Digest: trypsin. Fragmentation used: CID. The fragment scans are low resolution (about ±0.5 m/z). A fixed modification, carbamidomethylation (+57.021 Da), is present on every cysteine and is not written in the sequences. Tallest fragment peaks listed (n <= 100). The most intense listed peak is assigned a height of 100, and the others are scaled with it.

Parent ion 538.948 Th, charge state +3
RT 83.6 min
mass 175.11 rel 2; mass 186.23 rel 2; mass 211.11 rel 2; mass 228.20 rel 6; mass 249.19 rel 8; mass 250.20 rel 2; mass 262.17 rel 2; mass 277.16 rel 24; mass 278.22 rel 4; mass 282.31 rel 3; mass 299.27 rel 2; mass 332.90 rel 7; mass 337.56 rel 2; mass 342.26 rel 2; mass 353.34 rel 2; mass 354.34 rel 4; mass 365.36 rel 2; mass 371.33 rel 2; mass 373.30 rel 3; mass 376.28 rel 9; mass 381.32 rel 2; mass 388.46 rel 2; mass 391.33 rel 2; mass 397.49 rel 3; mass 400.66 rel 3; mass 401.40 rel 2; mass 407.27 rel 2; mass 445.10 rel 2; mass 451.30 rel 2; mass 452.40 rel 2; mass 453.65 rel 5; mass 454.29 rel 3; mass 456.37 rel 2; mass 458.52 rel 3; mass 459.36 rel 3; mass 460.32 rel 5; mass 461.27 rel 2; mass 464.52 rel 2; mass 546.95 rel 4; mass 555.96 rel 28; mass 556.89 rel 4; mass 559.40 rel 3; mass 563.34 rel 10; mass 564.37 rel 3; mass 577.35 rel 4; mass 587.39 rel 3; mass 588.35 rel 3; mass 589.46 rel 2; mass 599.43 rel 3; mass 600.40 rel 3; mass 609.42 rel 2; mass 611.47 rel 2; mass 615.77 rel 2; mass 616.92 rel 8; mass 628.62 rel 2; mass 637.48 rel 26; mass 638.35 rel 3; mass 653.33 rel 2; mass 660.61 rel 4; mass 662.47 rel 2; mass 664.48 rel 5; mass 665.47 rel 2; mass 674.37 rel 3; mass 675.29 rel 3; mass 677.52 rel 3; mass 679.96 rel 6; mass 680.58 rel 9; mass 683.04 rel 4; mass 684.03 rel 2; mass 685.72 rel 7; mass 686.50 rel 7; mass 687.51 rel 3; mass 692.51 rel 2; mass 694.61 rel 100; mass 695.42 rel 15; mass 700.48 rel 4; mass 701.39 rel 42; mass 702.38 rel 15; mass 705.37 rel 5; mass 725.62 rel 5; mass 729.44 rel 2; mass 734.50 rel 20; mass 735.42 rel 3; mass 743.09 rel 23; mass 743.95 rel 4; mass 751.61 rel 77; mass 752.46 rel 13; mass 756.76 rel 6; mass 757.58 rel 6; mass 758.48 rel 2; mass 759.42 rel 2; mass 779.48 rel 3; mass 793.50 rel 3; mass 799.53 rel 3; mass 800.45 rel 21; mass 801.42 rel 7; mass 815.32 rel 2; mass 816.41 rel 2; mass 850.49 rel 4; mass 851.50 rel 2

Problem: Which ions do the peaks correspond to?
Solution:
  694.61 y11++
  751.61 y12++
  555.96 y9++
  637.48 y10++
  563.34 y4
  228.20 b2
  664.48 y5
  564.37 y4 isotope
  793.50 y6
  665.47 y5 isotope
  342.26 b3

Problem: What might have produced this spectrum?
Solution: INNYGFIETPYRK 0.99